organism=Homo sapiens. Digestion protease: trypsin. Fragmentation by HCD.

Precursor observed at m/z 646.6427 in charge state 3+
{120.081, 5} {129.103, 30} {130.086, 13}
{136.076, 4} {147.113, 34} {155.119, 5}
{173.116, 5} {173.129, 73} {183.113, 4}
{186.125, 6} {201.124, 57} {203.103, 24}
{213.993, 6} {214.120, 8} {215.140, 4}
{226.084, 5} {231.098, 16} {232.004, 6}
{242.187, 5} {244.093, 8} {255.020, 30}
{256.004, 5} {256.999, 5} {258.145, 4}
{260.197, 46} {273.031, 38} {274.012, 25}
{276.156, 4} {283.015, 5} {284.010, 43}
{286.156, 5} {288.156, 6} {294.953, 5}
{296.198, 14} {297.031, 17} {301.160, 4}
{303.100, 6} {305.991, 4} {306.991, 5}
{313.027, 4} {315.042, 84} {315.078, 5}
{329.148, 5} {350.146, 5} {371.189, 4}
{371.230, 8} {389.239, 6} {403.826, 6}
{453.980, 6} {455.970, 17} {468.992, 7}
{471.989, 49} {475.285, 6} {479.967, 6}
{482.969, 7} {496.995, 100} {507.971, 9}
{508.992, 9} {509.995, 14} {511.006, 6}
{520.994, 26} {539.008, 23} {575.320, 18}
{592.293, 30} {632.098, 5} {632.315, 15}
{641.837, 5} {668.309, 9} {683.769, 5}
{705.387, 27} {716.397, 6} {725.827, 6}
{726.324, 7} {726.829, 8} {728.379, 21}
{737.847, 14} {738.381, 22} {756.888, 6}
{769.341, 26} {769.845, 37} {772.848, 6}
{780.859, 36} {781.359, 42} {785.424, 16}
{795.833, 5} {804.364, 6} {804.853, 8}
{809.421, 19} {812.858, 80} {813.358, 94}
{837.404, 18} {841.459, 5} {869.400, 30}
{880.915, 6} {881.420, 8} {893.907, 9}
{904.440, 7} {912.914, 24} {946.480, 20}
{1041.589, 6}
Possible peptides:
  LSISSDNM[Oxidation]QHAYWELK [secure]
PTMs: oxidation on M8; Chemical formula: C85H128N22O28S; Calculated mass: 1936.8989 Da; Species: Homo sapiens; Stretches of unproven order: N7-Q9
Fragment ions:
ion	m/z
y1-H2O+	129.10
y1-NH3+	130.09
imm. Y	136.08
y1+	147.11
a2+	173.13
b2-H2O+	183.11
b2+	201.12
y2-H2O+	242.19
y2+	260.20
internal SIS	288.16
b3-H2O+	296.20
y3-H2O+	371.23
y3+	389.24
y4+	575.32
y10++	668.31
y11++	725.83
y11++ iso1	726.32
y11++ iso2	726.83
y5+	738.38
y12++	769.34
y12++ iso1	769.85
y13-CH4SO++	780.86
y13-CH4SO++ iso1	781.36
y6+	809.42
y13++	812.86
y13++ iso1	813.36
y14-CH4SO++	837.40
y14++	869.40
y15-CH4SO++	880.92
y15-CH4SO++ iso1	881.42
y15++	912.91
y7+	946.48